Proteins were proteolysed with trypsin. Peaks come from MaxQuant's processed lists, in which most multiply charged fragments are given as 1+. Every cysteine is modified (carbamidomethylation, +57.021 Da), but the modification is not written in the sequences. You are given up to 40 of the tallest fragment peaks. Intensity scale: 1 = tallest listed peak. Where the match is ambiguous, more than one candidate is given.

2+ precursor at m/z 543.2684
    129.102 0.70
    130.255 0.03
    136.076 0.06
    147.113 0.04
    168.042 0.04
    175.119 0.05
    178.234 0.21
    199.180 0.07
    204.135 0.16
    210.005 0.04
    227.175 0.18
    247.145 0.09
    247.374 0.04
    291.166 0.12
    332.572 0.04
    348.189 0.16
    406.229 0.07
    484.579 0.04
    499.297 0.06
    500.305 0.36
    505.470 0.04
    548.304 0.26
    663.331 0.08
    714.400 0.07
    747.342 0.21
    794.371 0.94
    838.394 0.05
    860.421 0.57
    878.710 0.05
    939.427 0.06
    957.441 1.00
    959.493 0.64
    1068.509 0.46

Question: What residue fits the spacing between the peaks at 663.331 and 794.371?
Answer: A gap of 131.040 fits methionine (M), residue mass 131.040.

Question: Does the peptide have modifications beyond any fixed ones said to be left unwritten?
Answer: Modifications to report: none.

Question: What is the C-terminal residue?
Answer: Lysine (K)

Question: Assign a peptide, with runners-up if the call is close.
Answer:
1. KYMDSLGSGK - 99%

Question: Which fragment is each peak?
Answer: 147.113 -> y1; 204.135 -> y2; 291.166 -> y3; 348.189 -> y4; 548.304 -> y6; 663.331 -> y7; 794.371 -> y8; 957.441 -> y9; 939.427 -> b9; 129.102 -> y1-H2O; 136.076 -> imm(Y)

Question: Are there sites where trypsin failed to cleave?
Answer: 1 found, after K1.

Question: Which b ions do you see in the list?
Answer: b9.

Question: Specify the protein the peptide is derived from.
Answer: Cyclin-dependent kinase 1 (LOC118275207, A0A9R0DD62, Spodoptera frugiperda), residues 89 to 98; number of other genes with the same peptide: 1.

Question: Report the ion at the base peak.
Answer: The ion observed at m/z 957.441 is y9. It represents the last 9 residues (YMDSLGSGK), charge 1+.